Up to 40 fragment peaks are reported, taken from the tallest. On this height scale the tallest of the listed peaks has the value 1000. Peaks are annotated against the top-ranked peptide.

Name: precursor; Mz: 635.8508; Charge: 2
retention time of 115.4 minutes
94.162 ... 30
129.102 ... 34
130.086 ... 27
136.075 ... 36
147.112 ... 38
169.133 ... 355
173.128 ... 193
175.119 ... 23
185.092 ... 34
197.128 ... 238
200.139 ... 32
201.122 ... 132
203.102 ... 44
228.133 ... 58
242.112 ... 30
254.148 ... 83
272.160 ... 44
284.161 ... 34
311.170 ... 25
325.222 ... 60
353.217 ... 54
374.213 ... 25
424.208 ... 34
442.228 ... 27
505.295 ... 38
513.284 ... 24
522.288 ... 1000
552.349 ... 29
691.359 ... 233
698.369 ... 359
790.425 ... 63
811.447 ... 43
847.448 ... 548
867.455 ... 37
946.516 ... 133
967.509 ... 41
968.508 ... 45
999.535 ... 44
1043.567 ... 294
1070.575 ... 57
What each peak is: 147.112 (y1 +K) | 505.295 (y5) | 691.359 (y7 +GQ[+0.9840]) | 790.425 (y8 +V) | 847.448 (y9 +G) | 946.516 (y10 +V) | 1043.567 (y11 +P) | 522.288 (y11(2+)) | 228.133 (b3 +GGI) | 129.102 (y1-18) | 130.086 (y1-17) | 513.284 (y11-18(2+)) | 200.139 (a3) | 169.133 (int PV-28) | 173.128 (int TV-28) | 185.092 (int TT-18) | 197.128 (int PV) | 201.122 (int TV) | 203.102 (int TT) | 254.148 (int PVG) | 353.217 (int PVGV)
Candidate: GGIPVGVGQ[+0.9840]GTTVK
ID confidence: 0.95
Next best: none close
Molecular formula: C55H95N15O19
Precursor error: -4.6 ppm
Explained intensity: 78%
Cleavages seen: 7 of 13
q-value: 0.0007
Measured neutral mass: 1269.687 Da
Stretches of unproven order: G1-I3, G8-Q9, G10-V13

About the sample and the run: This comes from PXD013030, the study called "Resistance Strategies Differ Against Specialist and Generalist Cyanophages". The sample: organism: Synechococcus; treatment: cyanophage infection. Enzymatic digestion was performed using trypsin. Which instrument and fragmentation? Q Exactive and HCD.